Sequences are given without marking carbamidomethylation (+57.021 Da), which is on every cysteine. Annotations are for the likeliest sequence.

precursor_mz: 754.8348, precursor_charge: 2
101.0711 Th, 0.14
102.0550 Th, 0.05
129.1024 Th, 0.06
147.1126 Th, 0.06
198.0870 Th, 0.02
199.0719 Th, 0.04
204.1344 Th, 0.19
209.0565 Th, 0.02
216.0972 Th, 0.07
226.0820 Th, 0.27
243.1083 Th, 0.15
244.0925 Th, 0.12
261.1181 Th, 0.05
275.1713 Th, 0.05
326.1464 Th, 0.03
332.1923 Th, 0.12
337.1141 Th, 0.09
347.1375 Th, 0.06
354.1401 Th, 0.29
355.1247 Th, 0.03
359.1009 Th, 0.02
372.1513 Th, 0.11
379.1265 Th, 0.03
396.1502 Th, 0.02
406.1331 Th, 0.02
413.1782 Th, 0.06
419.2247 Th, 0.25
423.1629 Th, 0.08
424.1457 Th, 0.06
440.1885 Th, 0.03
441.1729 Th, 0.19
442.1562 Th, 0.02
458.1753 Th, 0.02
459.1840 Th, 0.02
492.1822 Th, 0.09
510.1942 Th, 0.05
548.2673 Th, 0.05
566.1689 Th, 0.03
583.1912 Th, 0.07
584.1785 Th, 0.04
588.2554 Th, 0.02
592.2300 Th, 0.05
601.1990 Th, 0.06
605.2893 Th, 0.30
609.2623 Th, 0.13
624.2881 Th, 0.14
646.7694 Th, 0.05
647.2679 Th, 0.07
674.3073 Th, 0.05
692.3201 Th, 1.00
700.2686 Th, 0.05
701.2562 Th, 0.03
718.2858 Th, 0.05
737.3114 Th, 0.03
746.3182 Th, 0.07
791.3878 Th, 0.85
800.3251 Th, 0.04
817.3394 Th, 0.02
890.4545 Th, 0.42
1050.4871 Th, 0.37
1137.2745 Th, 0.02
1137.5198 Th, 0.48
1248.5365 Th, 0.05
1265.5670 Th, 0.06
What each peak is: 101.0711 (Imm-Q), 102.0550 (a1), 129.1024 (y1-H2O), 147.1126 (y1), 204.1344 (y2), 216.0972 (a2), 226.0820 (b2-H2O), 243.1083 (int. NQ), 244.0925 (b2), 275.1713 (y3), 332.1923 (y4), 347.1375 (int. SCV), 354.1401 (b3-H2O), 355.1247 (b3-NH3), 372.1513 (b3), 419.2247 (y5), 441.1729 (b4-H2O), 442.1562 (b4-NH3), 459.1840 (b4), 548.2673 (y6), 601.1990 (b5-H2O), 605.2893 (y7), 624.2881 (y13-H2O^2), 674.3073 (y8-H2O), 692.3201 (y8), 700.2686 (b6-H2O), 701.2562 (b6-NH3), 718.2858 (b6), 746.3182 (precursor-NH3^2), 791.3878 (y9), 800.3251 (b7-NH3), 890.4545 (y10), 1050.4871 (y11), 1137.5198 (y12), 1265.5670 (y13)
Assignment: ENQSCVVSGESGAGK (0.99)
Precursor mass error: -1.5 ppm
Protein's organism: Toxoplasma gondii

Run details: The sample analysed here came from Toxoplasma gondii RH. Experimental condition: strain: RH Δku80 TATi; material: tachyzoites; treatment: biotin; dose: 150 µM; time: 24 h; medium: ED1 medium in human foreskin fibroblasts; extract: streptavidin pulldown. Digested with trypsin. Note that the instrument was Q Exactive.